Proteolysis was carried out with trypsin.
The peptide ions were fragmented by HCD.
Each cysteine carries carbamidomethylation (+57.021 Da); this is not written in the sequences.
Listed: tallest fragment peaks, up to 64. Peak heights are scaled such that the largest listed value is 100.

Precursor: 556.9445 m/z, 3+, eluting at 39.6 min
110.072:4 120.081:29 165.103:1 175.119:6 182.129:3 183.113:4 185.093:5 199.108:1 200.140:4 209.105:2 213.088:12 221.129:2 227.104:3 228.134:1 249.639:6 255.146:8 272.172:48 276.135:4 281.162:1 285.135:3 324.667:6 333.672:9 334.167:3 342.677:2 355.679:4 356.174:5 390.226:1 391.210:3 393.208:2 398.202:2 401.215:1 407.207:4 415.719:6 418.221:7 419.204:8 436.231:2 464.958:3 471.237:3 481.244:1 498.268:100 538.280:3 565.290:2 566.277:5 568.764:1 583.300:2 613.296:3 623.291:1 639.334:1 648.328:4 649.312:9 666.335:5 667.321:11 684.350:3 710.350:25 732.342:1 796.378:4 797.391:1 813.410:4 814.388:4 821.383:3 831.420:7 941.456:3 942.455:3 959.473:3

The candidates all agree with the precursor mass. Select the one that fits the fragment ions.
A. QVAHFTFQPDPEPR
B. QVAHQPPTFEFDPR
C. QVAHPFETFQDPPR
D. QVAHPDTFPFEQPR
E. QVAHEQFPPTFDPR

A
Tally of matched b and y ions: 15 for A, 4 for B, 5 for C, 5 for D and 4 for E.

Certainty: 99%
Annotated peaks: 110.07 immonium H, 120.08 immonium F, 175.12 y1, 185.09 internal-PD-CO, 199.11 internal-PE-CO, 200.14 a2, 209.11 internal-AH, 213.09 internal-PD, 227.10 internal-PE, 228.13 b2, 249.64 y4 2+, 255.15 y2-NH3, 272.17 y2, 276.14 internal-FQ, 281.16 b3-H2O, 285.14 internal-HF, 333.67 b6-H2O 2+, 334.17 b6-NH3 2+, 342.68 b6 2+, 355.68 y6 2+, 356.17 internal-AHF, 401.22 y3, 407.21 b7-H2O 2+, 418.22 b4-H2O, 419.20 b4-NH3, 436.23 b4, 471.24 b8-H2O 2+, 481.24 y4-NH3, 498.27 y4, 565.29 b5-H2O, 566.28 b5-NH3, 583.30 b5, 613.30 y5, 666.34 b6-H2O, 667.32 b6-NH3, 684.35 b6, 710.35 y6, 813.41 b7-H2O, 814.39 b7-NH3, 821.38 y7-NH3, 831.42 b7, 942.46 b8-NH3, 959.47 b8